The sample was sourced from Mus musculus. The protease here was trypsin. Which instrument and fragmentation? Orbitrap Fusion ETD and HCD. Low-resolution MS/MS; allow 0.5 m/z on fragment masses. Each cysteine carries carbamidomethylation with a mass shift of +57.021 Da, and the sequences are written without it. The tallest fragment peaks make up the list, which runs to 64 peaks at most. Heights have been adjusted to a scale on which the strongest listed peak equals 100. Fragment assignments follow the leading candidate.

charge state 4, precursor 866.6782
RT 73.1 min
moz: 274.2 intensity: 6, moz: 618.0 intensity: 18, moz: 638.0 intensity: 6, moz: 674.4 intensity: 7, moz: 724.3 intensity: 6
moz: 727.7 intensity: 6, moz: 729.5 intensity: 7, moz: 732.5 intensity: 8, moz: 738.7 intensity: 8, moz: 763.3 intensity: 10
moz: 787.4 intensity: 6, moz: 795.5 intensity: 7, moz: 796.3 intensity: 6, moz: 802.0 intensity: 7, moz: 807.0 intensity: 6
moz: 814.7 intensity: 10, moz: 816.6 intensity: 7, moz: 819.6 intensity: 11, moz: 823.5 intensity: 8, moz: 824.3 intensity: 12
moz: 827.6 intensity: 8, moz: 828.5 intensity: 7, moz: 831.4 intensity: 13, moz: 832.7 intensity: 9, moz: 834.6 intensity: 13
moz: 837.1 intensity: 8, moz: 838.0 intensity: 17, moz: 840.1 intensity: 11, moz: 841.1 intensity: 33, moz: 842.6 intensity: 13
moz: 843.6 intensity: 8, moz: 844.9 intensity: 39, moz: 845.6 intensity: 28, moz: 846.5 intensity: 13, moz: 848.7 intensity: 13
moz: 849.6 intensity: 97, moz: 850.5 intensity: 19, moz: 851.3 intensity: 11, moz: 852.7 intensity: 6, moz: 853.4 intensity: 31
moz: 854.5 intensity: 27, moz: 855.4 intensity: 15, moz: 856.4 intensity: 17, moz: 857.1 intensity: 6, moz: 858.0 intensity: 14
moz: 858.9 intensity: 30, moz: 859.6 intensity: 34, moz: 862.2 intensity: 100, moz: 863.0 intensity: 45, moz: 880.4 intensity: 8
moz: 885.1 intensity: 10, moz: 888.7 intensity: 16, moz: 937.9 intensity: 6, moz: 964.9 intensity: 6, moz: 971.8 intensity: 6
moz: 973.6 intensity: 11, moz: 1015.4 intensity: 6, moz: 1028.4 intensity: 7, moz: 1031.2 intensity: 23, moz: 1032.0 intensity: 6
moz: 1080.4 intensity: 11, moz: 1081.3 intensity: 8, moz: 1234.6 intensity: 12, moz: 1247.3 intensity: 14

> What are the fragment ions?
y7 862.2; y11++ 674.4; y14++ 831.4; y15++ 888.7; y16++ 937.9; y17++ 973.6; y18++ 1031.2; y19++ 1080.4; y22++ 1247.3; b3 274.2; b10 1028.4; b15++ 795.5; b16++ 844.9; b8-NH3 841.1

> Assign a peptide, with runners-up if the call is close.
AAMFPLQVLGFEVDAVNSVQFSNHTGYAHWK (confidence 99%)

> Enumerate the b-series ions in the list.
b3, b10, b15 and b16.

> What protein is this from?
Pyridoxal kinase (Pdxk, Q8K183), residues 23 to 53.

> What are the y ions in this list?
y7, y11, y14, y15, y16, y17, y18, y19 and y22.